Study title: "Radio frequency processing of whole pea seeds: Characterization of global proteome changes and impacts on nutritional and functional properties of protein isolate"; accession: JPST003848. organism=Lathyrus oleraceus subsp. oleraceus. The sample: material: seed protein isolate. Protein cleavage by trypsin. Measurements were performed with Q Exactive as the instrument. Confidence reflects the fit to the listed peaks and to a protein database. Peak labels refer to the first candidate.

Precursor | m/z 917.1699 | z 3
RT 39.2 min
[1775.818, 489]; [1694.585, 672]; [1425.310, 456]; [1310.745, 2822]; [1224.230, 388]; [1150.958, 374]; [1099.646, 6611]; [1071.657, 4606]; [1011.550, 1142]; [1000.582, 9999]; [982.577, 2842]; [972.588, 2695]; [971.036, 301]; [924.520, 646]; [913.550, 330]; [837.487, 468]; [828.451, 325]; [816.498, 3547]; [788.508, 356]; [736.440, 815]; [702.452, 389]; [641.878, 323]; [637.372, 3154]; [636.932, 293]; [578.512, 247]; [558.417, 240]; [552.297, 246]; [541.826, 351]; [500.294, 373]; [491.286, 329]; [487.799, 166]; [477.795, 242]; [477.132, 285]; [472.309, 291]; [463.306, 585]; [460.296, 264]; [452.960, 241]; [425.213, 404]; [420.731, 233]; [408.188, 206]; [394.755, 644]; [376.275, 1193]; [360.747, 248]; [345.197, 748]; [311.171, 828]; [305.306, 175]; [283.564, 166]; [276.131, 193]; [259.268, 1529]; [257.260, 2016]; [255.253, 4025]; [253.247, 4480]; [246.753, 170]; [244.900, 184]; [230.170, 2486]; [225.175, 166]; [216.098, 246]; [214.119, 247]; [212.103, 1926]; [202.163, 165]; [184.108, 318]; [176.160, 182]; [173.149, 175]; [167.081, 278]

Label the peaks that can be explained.
376.275  y1+ +K[+229.1629]
463.306  y2+ +S
637.372  y4+ +SS
736.440  y5+ +V
837.487  y6+ +T
924.520  y7+ +S
1011.550  y8+ +S
345.197  b1+ +[+229.1629]-D
702.452  b2+ +K[+229.1629]
816.498  b3+ +N
913.550  b4+ +P
1000.582  b5+ +S
1099.646  b6+ +V
1310.745  b8+ +PN
982.577  b5-H2O+
788.508  a3+
972.588  a5+
1071.657  a6+
184.108  internal-NP-CO
212.103  internal-NP
214.119  internal-NV
216.098  internal-SQ
311.171  internal-VPN
425.213  internal-PNVN
472.309  internal-K[+229.1629]N
230.170  intact tag

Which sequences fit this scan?
[+229.1629]-DK[+229.1629]NPSVPNVNSQSSTVSSSK[+229.1629] [0.99]

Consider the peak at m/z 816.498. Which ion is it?
The peak at m/z 816.498 is assigned to b3+, which represents the first 3 residues (DKN), charge 1+.